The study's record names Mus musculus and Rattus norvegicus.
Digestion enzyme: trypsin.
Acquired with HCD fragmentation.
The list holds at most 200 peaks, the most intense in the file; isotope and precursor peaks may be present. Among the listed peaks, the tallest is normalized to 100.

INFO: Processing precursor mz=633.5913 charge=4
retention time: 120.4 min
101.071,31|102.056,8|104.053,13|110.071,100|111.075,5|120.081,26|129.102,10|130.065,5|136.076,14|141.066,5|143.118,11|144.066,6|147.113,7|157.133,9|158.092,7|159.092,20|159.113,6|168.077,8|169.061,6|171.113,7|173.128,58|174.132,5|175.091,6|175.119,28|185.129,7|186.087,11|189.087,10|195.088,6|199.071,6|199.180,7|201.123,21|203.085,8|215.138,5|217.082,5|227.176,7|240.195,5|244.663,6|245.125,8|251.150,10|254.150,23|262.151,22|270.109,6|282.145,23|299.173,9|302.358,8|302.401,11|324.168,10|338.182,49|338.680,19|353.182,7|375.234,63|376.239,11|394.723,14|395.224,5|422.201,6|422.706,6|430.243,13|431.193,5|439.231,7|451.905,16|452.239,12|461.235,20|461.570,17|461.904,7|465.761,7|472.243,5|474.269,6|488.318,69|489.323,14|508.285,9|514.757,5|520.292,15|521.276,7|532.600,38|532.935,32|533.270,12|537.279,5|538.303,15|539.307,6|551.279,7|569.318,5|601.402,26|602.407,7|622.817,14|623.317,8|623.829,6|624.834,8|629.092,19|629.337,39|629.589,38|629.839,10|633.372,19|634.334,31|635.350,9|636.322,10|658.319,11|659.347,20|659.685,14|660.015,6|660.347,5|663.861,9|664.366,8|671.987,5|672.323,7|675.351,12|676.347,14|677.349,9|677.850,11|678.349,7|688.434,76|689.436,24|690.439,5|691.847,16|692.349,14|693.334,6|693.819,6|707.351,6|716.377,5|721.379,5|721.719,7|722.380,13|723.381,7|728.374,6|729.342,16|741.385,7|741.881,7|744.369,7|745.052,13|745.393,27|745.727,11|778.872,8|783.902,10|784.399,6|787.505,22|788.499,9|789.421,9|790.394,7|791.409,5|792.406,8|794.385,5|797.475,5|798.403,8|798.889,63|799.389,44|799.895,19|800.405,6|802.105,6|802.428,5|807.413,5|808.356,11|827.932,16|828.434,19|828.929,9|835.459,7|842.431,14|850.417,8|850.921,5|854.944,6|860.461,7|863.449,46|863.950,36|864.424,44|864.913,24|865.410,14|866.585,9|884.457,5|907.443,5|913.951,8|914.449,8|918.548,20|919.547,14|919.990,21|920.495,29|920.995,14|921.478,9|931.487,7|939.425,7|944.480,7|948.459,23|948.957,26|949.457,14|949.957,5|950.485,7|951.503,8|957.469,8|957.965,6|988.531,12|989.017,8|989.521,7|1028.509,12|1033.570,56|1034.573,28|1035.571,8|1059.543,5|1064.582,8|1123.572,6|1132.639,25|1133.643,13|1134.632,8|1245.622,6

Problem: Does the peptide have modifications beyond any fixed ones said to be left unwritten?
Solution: No, none to report.

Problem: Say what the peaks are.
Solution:
  101.071 a1
  102.056 immonium E
  104.053 immonium M
  110.071 immonium H
  111.075 immonium H iso1
  143.118 int. GI-CO
  157.133 int. IA-CO
  158.092 a2
  168.077 b2-H2O
  169.061 b2-NH3
  171.113 int. GI
  173.128 int. SL-CO
  174.132 int. SL-CO iso1
  175.119 y1
  185.129 int. IA
  186.087 b2
  195.088 int. GH
  199.180 int. LL-CO
  201.123 int. SL
  227.176 int. LL
  244.663 y4^2
  245.125 y2-NH3
  251.150 int. HL
  262.151 y2
  282.145 b3-NH3
  299.173 b3
  324.168 int. SVH
  338.182 b7-H2O^2
  338.680 b7-H2O^2 iso1
  353.182 b4-NH3
  375.234 y3
  376.239 y3 iso1
  394.723 b8-H2O^2
  395.224 b8-H2O^2 iso1
  430.243 b9-H2O^2
  439.231 b5-H2O
  465.761 b10-H2O^2
  488.318 y4
  489.323 y4 iso1
  508.285 y9-H2O^2
  538.303 b6-H2O
  539.307 b6-H2O iso1
  601.402 y5
  602.407 y5 iso1
  622.817 b13-H2O^2
  623.317 b13-H2O^2 iso1
  623.829 b13-H2O^2 iso2
  629.092 p-H2O^4
  629.337 p-NH3^4
  629.589 p-NH3^4 iso1
  629.839 p-NH3^4 iso2
  635.350 y11^2
  659.347 y18^3
  659.685 y18^3 iso1
  660.015 y18^3 iso2
  660.347 y18^3 iso3
  663.861 y12^2
  664.366 y12^2 iso1
  675.351 b7-H2O
  676.347 b7-NH3
  677.349 b7-NH3 iso1
  678.349 b7-NH3 iso2
  688.434 y6
  689.436 y6 iso1
  690.439 y6 iso2
  691.847 b14-NH3^2
  692.349 b14-NH3^2 iso1
  721.379 y20^3
  721.719 y20^3 iso1
  741.385 b15-NH3^2
  741.881 b15-NH3^2 iso1
  783.902 y14-NH3^2
  784.399 y14-NH3^2 iso1
  787.505 y7
  788.499 y7 iso1
  789.421 b8-NH3
  792.406 y14^2
  798.403 b16-H2O^2
  798.889 b16-NH3^2
  799.389 b16-NH3^2 iso1
  799.895 b16-NH3^2 iso2
  800.405 b16-NH3^2 iso3
  827.932 y15^2
  828.434 y15^2 iso1
  828.929 y15^2 iso2
  854.944 y16-NH3^2
  860.461 b9-NH3
  863.449 y16^2
  863.950 y16^2 iso1
  913.951 b18-NH3^2
  914.449 b18-NH3^2 iso1
  918.548 y8
  919.547 y8 iso1
  919.990 y17^2
  920.495 y17^2 iso1
  920.995 y17^2 iso2
  957.469 b19-NH3^2
  957.965 b19-NH3^2 iso1
  1033.570 y9
  1034.573 y9 iso1
  1035.571 y9 iso2
  1132.639 y10
  1133.643 y10 iso1
  1134.632 y10 iso2
  1245.622 b13-NH3

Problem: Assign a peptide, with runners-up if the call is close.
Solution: QGIASVHLAAQEGHVDMVSLLLSR, probability 99%

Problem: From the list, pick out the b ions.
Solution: b2 and b3.